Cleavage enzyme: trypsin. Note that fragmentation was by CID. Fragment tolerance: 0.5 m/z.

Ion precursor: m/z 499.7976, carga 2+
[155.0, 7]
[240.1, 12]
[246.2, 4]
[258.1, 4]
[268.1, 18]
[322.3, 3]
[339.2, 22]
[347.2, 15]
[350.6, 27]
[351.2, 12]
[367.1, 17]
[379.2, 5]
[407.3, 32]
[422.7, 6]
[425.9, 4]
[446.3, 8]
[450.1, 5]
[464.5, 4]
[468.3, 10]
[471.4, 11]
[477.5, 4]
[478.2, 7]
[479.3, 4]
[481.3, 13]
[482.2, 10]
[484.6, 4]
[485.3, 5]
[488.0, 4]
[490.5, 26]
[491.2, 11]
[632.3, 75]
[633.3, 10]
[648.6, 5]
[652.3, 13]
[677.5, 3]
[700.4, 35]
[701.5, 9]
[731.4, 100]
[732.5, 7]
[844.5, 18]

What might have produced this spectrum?
GPIVEGVTVK 0.99

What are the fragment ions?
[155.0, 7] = b2
[240.1, 12] = a3
[246.2, 4] = y2
[258.1, 4] = unknown
[268.1, 18] = b3
[322.3, 3] = unknown
[339.2, 22] = a4
[347.2, 15] = y3
[350.6, 27] = unknown
[351.2, 12] = unknown
[367.1, 17] = b4
[379.2, 5] = unknown
[407.3, 32] = unknown
[422.7, 6] = y8^2
[425.9, 4] = unknown
[446.3, 8] = y4
[450.1, 5] = unknown
[464.5, 4] = unknown
[468.3, 10] = unknown
[471.4, 11] = y9^2
[477.5, 4] = unknown
[478.2, 7] = b5-18
[479.3, 4] = unknown
[481.3, 13] = unknown
[482.2, 10] = unknown
[484.6, 4] = unknown
[485.3, 5] = y5-18
[488.0, 4] = unknown
[490.5, 26] = unknown
[491.2, 11] = unknown
[632.3, 75] = y6
[633.3, 10] = y6 M+1
[648.6, 5] = unknown
[652.3, 13] = b7
[677.5, 3] = unknown
[700.4, 35] = unknown
[701.5, 9] = unknown
[731.4, 100] = y7
[732.5, 7] = y7 M+1
[844.5, 18] = y8

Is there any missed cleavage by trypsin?
No missed sites.

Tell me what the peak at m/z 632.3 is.
Ion: y6. m/z: 632.3. Corresponds to the last 6 residues (EGVTVK), charge 1+.